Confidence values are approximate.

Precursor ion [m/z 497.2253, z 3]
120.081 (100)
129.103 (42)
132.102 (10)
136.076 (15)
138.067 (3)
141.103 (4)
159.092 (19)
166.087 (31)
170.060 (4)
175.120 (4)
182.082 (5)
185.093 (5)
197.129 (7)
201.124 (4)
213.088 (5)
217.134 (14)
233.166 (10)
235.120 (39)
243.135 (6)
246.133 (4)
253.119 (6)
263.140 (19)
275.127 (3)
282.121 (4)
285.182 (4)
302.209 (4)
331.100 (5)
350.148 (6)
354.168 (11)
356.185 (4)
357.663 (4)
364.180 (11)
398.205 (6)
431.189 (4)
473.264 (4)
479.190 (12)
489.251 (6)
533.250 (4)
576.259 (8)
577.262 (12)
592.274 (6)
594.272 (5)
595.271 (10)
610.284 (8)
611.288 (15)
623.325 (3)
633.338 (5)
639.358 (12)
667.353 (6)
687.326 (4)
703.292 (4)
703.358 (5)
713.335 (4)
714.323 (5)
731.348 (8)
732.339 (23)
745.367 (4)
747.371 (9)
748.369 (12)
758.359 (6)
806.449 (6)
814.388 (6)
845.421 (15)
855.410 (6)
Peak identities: 120.081 immonium F; 166.087 y1; 235.120 b2; 253.119 y2; 354.168 b3-H2O; 364.180 b6-H2O 2+; 610.284 b10-H2O 2+; 745.367 b6; 814.388 b7-H2O
Candidate: HPHHVHSEFESF (confidence 90%)
Calculated monoisotopic mass: 1488.6535 Da | Bond coverage: 4 of 11 | Observed mass: 1488.654 Da | Residues whose order the peaks leave open: H1-P2, H3-H6, S7-E10

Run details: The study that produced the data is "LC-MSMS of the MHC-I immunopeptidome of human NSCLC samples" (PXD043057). organism=Homo sapiens. Sample details: material: lung tumor tissue; clinical group: non-small cell lung carcinoma; extract: MHC class I immunoprecipitation (W6/32), eluted peptides. These peptides were analyzed without prior protease digestion. These spectra were measured on orbitrap.